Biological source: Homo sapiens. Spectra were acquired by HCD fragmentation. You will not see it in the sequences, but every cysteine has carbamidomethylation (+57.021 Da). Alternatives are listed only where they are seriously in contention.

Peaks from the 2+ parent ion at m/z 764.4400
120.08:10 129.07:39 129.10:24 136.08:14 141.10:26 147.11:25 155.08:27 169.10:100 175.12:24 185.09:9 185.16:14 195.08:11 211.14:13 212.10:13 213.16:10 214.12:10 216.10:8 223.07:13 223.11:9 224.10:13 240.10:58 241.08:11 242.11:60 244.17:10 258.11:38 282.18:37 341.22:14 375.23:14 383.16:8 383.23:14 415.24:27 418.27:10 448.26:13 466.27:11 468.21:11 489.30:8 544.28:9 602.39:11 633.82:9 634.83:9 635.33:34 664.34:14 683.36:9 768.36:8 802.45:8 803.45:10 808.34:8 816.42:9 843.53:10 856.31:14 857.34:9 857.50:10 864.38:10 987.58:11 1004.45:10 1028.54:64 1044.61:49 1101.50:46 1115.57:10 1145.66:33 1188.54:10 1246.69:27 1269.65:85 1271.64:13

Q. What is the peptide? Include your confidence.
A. PAITTGGSAAVLAGTIK (99%)

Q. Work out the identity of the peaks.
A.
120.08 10 none
129.07 39 none
129.10 24 y(1)-H2O+
136.08 14 none
141.10 26 a(2)+
147.11 25 y(1)+
155.08 27 none
169.10 100 b(2)+
175.12 24 none
185.09 9 none
185.16 14 none
195.08 11 none
211.14 13 none
212.10 13 none
213.16 10 none
214.12 10 none
216.10 8 int TGG
223.07 13 none
223.11 9 none
224.10 13 none
240.10 58 none
241.08 11 none
242.11 60 none
244.17 10 none
258.11 38 none
282.18 37 b(3)+
341.22 14 int VLAG
375.23 14 none
383.16 8 none
383.23 14 b(4)+
415.24 27 none
418.27 10 y(4)+
448.26 13 none
466.27 11 none
468.21 11 none
489.30 8 y(5)+
544.28 9 none
602.39 11 y(6)+
633.82 9 none
634.83 9 none
635.33 34 none
664.34 14 none
683.36 9 none
768.36 8 none
802.45 8 none
803.45 10 none
808.34 8 none
816.42 9 none
843.53 10 y(9)+
856.31 14 none
857.34 9 none
857.50 10 none
864.38 10 none
987.58 11 y(11)+
1004.45 10 none
1028.54 64 none
1044.61 49 y(12)+
1101.50 46 none
1115.57 10 none
1145.66 33 y(13)+
1188.54 10 none
1246.69 27 y(14)+
1269.65 85 none
1271.64 13 none

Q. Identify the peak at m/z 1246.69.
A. It is y(14)+ at m/z 1246.69: the last 14 residues (TTGGSAAVLAGTIK), charge 1+.